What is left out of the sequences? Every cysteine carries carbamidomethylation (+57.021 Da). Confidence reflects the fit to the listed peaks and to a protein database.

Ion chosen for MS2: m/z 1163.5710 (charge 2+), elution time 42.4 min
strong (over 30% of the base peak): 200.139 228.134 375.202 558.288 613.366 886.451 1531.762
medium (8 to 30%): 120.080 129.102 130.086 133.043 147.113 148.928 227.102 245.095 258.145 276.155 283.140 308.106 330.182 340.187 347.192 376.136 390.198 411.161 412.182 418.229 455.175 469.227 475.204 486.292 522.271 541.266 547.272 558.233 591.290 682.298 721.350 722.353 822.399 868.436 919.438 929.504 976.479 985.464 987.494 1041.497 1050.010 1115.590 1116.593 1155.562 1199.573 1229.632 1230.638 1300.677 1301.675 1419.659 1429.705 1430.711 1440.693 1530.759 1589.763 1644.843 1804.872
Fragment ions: 147.11 = y1 +K, 276.16 = y2 +E, 347.19 = y3 +A, 418.23 = y4 +A, 547.27 = y5 +E, 886.45 = y8 +PEI, 987.49 = y9 +T, 1115.59 = y10 +K, 1230.64 = y11 +N[Deamidated], 1301.68 = y12 +A, 1430.71 = y13 +E, 1531.76 = y14 +T, 1644.84 = y15 +I, 1804.87 = y16 +C, 976.48 = y17++ +F, 1050.01 = y18++ +F, 228.13 = b2 +NI, 375.20 = b3 +F, 522.27 = b4 +F, 682.30 = b5 +C, 1440.69 = b12, 129.10 = y1-H2O, 130.09 = y1-NH3, 258.15 = y2-H2O, 868.44 = y8-H2O, 1041.50 = y18-NH3++, 200.14 = a2, 227.10 = int PE, 308.11 = int FC, 340.19 = int PEI, 455.18 = int FFC, 469.23 = int PEIE, 120.08 = imm(F), 133.04 = imm(C(cam)), 1116.59 = y10 13C
Putative peptide: NIFFCITEAN[Deamidated]KTPEIEAAEK (60%); something unlisted (40%)

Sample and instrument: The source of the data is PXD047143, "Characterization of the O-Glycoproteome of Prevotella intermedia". Source species: Prevotella intermedia ATCC 25611 = DSM 20706. Recorded for this sample: strain: ATCC 25611. Proteins were cut into peptides with trypsin. The instrument was Orbitrap Fusion Lumos.